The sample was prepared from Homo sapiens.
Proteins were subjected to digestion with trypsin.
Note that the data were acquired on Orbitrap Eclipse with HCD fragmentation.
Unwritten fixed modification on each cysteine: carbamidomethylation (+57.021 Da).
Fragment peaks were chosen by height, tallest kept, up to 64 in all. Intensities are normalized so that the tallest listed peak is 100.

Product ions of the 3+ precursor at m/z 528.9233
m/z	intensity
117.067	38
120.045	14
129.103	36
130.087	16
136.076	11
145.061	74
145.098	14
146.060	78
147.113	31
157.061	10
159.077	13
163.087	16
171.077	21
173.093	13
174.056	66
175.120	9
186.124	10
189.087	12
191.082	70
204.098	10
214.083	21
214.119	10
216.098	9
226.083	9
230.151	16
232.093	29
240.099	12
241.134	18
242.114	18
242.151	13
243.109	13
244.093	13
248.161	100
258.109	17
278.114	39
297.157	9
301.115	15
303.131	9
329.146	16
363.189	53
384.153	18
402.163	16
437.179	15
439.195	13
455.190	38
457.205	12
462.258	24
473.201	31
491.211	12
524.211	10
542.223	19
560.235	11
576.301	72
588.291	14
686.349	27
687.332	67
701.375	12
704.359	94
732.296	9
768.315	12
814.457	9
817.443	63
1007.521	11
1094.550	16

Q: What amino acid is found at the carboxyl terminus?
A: Residue: lysine (K).

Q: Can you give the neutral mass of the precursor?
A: Mass (neutral) 1583.748 Da, computed as (m/z − 1.00728) × 3.

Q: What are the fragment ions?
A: 147.113 y1 +K | 248.161 y2 +T | 363.189 y3 +D | 462.258 y4 +V | 576.301 y5 +N | 704.359 y6 +Q | 817.443 y7 +I | 1007.521 y8 +W[Trp->Kynurenin] | 1094.550 y9 +S | 145.061 b2 +SG | 232.093 b3 +S | 491.211 b6 +STA | 768.315 b8 +SW[Trp->Kynurenin] | 129.103 y1-H2O | 130.087 y1-NH3 | 230.151 y2-H2O | 173.093 y3-H2O++ | 686.349 y6-H2O | 687.332 y6-NH3 | 214.083 b3-H2O | 301.115 b4-H2O | 402.163 b5-H2O | 473.201 b6-H2O | 560.235 b7-H2O | 117.067 a2 | 204.098 a3 | 159.077 int AS | 171.077 int ST-H2O | 186.124 int NV-CO | 189.087 int ST | 214.119 int NV | 242.151 int IQ | 243.109 int QN | 278.114 int SW[Trp->Kynurenin] | 329.146 int NVD | 457.205 int QNVD

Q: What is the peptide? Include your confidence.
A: SGSSTASW[Trp->Kynurenin]IQNVDTK, 0.90

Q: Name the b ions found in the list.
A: b2, b3, b6 and b8.

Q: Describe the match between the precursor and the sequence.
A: Referenced to the computed m/z of 528.9215, the error is +3.4 ppm.

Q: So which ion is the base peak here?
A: m/z: 248.161 | Ion: y2 | Description: the last 2 residues (TK), charge 1+

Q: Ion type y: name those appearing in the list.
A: y1, y2, y3, y4, y5, y6, y7, y8 and y9.